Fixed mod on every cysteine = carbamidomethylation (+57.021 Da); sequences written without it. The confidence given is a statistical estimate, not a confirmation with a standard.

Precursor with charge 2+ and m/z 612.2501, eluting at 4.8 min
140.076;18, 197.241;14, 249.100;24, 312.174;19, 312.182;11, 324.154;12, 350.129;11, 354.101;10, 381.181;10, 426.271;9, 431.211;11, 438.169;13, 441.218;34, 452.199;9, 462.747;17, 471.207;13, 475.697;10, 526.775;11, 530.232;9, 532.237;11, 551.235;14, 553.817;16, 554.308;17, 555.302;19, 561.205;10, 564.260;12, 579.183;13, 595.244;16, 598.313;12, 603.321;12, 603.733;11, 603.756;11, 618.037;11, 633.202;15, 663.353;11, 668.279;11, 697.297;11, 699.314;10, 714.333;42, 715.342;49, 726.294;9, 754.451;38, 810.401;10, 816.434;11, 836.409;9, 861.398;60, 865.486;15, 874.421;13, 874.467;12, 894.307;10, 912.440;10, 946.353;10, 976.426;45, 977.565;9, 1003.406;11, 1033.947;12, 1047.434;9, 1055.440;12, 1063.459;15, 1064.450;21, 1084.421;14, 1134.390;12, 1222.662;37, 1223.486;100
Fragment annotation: {"y2": 312.174, "y6²⁺": 431.211, "y3": 441.218, "y8²⁺": 532.237, "y4": 554.308, "precursor-NH3²⁺": 603.733, "y5-NH3": 697.297, "y5": 714.333, "y6": 861.398, "b7-H2O": 894.307, "y7": 976.426, "y8": 1063.459, "precursor": 1223.486}
Peptide call: CSDFCIEHR
Est. probability: 99%
Close rivals: n/a
Bond coverage: 7 of 8
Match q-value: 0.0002
Precursor neutral mass: 1222.486 Da

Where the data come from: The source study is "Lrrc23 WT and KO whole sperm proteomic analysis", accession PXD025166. Species of origin: Mus musculus. Protein digestion was performed with trypsin. The mass spectrometer used for acquisition was timsTOF Pro.